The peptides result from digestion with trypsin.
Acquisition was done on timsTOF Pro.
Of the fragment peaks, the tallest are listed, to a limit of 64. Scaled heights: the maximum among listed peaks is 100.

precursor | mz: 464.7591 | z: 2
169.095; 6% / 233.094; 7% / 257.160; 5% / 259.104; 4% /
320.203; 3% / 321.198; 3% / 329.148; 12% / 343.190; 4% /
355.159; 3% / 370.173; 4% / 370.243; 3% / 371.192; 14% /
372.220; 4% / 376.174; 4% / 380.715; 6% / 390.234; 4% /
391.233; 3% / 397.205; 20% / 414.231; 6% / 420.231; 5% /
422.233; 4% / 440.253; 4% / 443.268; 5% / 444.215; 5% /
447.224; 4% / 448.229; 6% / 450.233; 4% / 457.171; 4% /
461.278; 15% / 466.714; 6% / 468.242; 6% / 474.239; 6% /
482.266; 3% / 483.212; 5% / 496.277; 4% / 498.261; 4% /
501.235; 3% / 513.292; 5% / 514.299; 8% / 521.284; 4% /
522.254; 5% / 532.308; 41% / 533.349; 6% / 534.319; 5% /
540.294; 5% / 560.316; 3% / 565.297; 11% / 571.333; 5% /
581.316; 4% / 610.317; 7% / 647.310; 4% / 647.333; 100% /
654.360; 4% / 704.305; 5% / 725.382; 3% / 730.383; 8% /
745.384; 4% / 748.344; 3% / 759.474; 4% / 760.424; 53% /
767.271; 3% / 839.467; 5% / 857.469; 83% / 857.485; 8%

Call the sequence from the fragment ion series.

A precursor at m/z 464.7591 with charge 2+ means a neutral mass of 927.504 Da.

Take water plus a proton (19.018) as the start and read the y series from the C-terminus:
y? 390.234: +371.216 = an open gap
y? 461.278: +71.044 = A
y? 532.308: +71.030 = A
y? 647.333: +115.025 = D
y? 760.424: +113.091 = L/I
y? 857.469: +97.045 = P
What remains between the final y ion and the whole peptide (MH+)? 71.04 = A

The b ions, taken from the N-terminus, build up from a proton (1.007):
b2 169.095: +168.088 = a gap that could be A + P
b4 397.205: +228.110 = a gap that could be D + L/I, or E + V, or M + P
b5 468.242: +71.037 = A
b7 610.317: +142.075 = a mass that would fit A + A
Beyond the last b ion, up to the whole peptide (MH+, less water): 300.18 = an open gap

Joining the ladders at b 610.317 and y 390.234: 71.03 = A

Together the steps give APLDAAA[300.18 Da], with each open stretch written as its mass. Leu and Ile weigh the same, so both are written L.

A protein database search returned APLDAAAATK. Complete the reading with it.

300.18 Da is ATK, whose residues add up to 300.180.
Whole peptide: calculated 927.503 Da, measured 927.504.

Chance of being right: 99%
Peak assignments: 647.333 y7, 857.469 y9, 760.424 y8, 532.308 y6, 397.205 b4, 461.278 y5, 371.192 int. LDAA, 514.299 y6-H2O, 610.317 b7, 380.715 y8++, 468.242 b5, 169.095 b2, 420.231 y9-H2O++, 839.467 y9-H2O, 443.268 y5-H2O, 450.233 b5-H2O, 372.220 y4-H2O, 390.234 y4